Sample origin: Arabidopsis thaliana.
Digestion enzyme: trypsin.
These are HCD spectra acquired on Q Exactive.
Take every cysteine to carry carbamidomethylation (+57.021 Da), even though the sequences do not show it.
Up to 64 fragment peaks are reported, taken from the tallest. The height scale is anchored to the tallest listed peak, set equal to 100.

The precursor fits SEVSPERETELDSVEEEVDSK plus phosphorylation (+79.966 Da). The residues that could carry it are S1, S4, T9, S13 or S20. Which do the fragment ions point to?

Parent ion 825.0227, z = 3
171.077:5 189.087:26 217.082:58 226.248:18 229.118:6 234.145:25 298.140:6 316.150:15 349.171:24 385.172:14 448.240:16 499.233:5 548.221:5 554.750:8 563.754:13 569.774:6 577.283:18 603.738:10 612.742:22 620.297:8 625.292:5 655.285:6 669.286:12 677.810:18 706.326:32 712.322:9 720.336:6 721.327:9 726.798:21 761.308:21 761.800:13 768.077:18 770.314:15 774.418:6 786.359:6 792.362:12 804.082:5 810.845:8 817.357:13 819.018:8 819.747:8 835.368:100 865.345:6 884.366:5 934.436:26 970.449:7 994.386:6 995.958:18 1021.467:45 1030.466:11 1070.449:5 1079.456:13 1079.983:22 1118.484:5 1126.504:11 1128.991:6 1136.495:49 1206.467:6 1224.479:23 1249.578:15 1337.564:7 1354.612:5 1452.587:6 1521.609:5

S4 bears the modification, and the peptide is SEVS[+79.9663]PERETELDSVEEEVDSK. S4 accounts for b2 at 217.082, b3 at 316.150 and y18(2+) at 1079.456, which S1 cannot do. Modification at S4 explains b7 at 865.345, b8 at 994.386 and y17(2+) at 995.958; modification at T9 does not. Compatible with y9 at 1021.467, y10 at 1136.495 and b10 at 1224.479: S4. Not compatible: S13.

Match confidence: 99%
What each peak is: 835.368 = y7, 217.082 = b2, 1136.495 = y10, 1021.467 = y9, 706.326 = y6, 934.436 = y8, 189.087 = a2, 234.145 = y2, 349.171 = y3, 1224.479 = b10, 612.742 = b10(2+), 726.798 = b12(2+), 761.308 = b13-18(2+), 577.283 = y5, 995.958 = y17(2+), 677.810 = b12-98(2+), 448.240 = y4, 770.314 = b13(2+), 316.150 = b3, 1249.578 = y11, 385.172 = b4-98, 1079.456 = y18(2+), 761.800 = b13-17(2+), 563.754 = b10-98(2+), 817.357 = y7-18, 669.286 = b11(2+), 792.362 = parent-98(3+), 1126.504 = b10-98, 1030.466 = y18-98(2+), 603.738 = b10-18(2+), 721.327 = b13-98(2+), 620.297 = b11-98(2+), 810.845 = b14-18(2+), 819.018 = parent-18(3+), 1337.564 = b11, 229.118 = internal EV, 1206.467 = b10-18, 1128.991 = y19(2+), 1452.587 = b12, 298.140 = b3-18, 865.345 = b7, 994.386 = b8, 884.366 = b15(2+), 1354.612 = b12-98, 1070.449 = y18-18(2+), 1521.609 = b13-18, 548.221 = b9(2+), 499.233 = b9-98(2+), 625.292 = y11(2+), 1118.484 = y10-18